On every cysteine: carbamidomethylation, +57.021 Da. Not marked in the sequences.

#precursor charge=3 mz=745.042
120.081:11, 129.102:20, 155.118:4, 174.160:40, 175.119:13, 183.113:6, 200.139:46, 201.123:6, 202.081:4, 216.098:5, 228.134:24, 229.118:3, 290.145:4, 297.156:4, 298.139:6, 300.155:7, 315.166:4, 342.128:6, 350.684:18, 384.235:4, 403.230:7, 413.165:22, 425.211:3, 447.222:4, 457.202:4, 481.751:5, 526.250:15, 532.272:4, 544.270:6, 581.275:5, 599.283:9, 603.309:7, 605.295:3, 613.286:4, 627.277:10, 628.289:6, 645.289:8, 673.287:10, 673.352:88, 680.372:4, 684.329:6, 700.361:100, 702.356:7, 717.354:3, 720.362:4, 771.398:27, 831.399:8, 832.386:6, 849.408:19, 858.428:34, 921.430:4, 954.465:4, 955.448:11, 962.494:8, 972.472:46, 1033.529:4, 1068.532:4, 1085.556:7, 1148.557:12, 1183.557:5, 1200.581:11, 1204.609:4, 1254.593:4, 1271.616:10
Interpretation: NISQTSAFIADINSAPAEIDR
Confidence in the match: almost certain, 99%
Not ruled out: -
PTMs: none | Monoisotopic mass: 2232.1022 Da | Explained intensity: 66% | Cleavages seen: 16 of 20 | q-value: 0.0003 | Taxon: Candida albicans | Neutral mass: 2232.104 Da
Peak identities:
* 700.36 = y6
* 972.47 = y9
* 200.14 = a2
* 858.43 = y8
* 771.40 = y7
* 228.13 = b2
* 849.41 = b8
* 350.68 = y6^2
* 526.25 = internal PAEID
* 175.12 = y1
* 1148.56 = b11
* 955.45 = y9-NH3
* 1200.58 = y11
* 120.08 = F immonium
* 1271.62 = y12
* 831.40 = b8-H2O
* 962.49 = b9
* 603.31 = y5
* 1085.56 = y10
* 300.16 = internal IAD
* 403.23 = y3
* 183.11 = internal IS-H2O
* 544.27 = b5
* 684.33 = b7-H2O
* 832.39 = b8-NH3
* 298.14 = b3-NH3
* 201.12 = internal IS
* 1183.56 = y11-NH3
* 216.10 = internal SQ
* 1254.59 = y12-NH3
* 290.15 = y2
* 315.17 = b3
* 1033.53 = b10
* 447.22 = internal FIAD
* 202.08 = internal NS
* 532.27 = y4
* 297.16 = b3-H2O
* 1068.53 = y10-NH3
* 954.47 = y9-H2O
* 229.12 = internal DI
* 425.21 = b4-H2O

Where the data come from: Sample origin: Candida albicans. Sample conditions: strain: SC5314; material: biofilm-derived extracellular vesicles; medium: RPMI 1640 with HEPES; time: 48 h biofilm growth. Digestion was done with trypsin. Acquisition was done on Q Exactive HF.